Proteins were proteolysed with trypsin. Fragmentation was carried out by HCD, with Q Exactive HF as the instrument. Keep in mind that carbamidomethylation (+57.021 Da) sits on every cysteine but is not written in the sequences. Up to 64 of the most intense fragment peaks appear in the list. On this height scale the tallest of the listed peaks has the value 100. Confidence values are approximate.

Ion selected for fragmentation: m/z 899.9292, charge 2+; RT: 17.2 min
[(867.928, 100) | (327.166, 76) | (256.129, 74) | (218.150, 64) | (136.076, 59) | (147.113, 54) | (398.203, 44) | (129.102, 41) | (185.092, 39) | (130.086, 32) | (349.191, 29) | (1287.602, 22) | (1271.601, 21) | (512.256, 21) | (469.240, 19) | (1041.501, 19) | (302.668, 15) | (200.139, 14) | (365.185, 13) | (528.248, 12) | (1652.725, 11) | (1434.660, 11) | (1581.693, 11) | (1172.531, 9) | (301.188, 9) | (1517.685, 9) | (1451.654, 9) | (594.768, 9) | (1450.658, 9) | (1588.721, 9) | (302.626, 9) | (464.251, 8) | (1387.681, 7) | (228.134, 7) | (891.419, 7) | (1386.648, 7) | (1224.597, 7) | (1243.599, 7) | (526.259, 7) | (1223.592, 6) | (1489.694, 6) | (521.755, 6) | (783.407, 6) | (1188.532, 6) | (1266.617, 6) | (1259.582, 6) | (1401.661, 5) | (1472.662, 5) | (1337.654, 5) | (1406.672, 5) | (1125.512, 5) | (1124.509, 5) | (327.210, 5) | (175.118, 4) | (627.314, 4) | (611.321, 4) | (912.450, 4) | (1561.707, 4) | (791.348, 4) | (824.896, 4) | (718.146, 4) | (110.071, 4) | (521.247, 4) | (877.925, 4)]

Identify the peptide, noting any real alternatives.
(+42.01)-AAAAAAGTREEM(+15.99)VYMAK
ID confidence: confident

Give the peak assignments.
ion	m/z
y1	147.113
y2	218.150
y3	349.191
y4	512.256
y5	611.321
y9	1172.531
y12	1401.661
y13	1472.662
b2	185.092
b3	256.129
b4	327.166
b5	398.203
b6	469.240
b7	526.259
b8	627.314
b9	783.407
b10	912.450
b11	1041.501
b11++	521.247
b12	1188.532
b12++	594.768
b13	1287.602
b14	1450.658
b15	1581.693
b15++	791.348
b16	1652.725
y1-H2O	129.102
y1-NH3	130.086
y2-H2O	200.139
y11-CH4SO	1266.617
y12-CH4SO	1337.654
b13-CH4SO	1223.592
a3	228.134
prec-CH4SO++	867.928
prec-NH3++	891.419
immonium Y	136.076
b13-CH4SO isotope	1224.597
b14 isotope	1451.654

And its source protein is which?
GF14c1 protein (LOC100821125, I1I805), residues 2 to 18; the same sequence is also encoded elsewhere (other genes: 1).

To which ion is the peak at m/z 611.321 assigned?
It is y5 at m/z 611.321: the last 5 residues (VYMAK), charge 1+.